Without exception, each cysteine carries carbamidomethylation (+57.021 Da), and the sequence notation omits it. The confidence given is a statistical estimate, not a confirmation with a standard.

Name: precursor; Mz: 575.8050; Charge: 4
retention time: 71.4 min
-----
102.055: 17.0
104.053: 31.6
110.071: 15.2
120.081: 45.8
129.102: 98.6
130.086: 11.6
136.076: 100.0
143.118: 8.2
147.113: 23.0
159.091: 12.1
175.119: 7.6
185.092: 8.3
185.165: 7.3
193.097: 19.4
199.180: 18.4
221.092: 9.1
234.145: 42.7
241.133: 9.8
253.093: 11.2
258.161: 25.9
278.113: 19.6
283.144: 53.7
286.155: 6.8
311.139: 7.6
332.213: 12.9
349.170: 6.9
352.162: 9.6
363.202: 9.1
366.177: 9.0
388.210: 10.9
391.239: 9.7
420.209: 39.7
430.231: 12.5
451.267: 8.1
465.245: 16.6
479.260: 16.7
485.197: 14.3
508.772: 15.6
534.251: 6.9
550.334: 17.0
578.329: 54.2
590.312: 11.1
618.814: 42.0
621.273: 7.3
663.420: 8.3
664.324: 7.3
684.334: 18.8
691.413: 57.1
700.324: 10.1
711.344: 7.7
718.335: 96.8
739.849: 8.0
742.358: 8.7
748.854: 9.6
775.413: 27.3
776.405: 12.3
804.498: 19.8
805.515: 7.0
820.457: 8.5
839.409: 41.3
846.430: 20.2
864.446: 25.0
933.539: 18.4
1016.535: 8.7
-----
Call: LLDHVLIEMGYGLKPSGQDSK
Confidence in the match: 0.99
Alternatives: none
PTMs: none; Chemical formula: C102H166N26O32S; Explained intensity: 67%; Source protein: Tudor domain-containing protein 1 (TDRD1, Q9BXT4); Location: 435-455; Species: Homo sapiens; Order not shown by the fragments: L1-H4, G10-Y11, G12-L13, P15-S16, G17-Q18
Peak assignments:
102.055 immonium E
104.053 immonium M
110.071 immonium H
129.102 y1-H2O
130.086 y1-NH3
136.076 immonium Y
147.113 y1
185.092 internal PS
193.097 internal GY-CO
199.180 a2
221.092 internal GY
234.145 y2
253.093 internal DH
278.113 internal GYG
349.170 y3
352.162 internal DHV
366.177 internal LDH
451.267 a4
465.245 internal LDHV
479.260 b4
485.197 internal PSGQD
508.772 y10++
534.251 y5
550.334 a5
578.329 b5
618.814 y12++
663.420 a6
684.334 y13++
691.413 b6
700.324 y7-H2O
718.335 y7
739.849 y14-H2O++
748.854 y14++
804.498 b7
846.430 y8
933.539 b8
1016.535 y10

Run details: The biological source of the sample is Homo sapiens. Proteolysis: trypsin. Instrument and fragmentation method: Q Exactive Plus, HCD.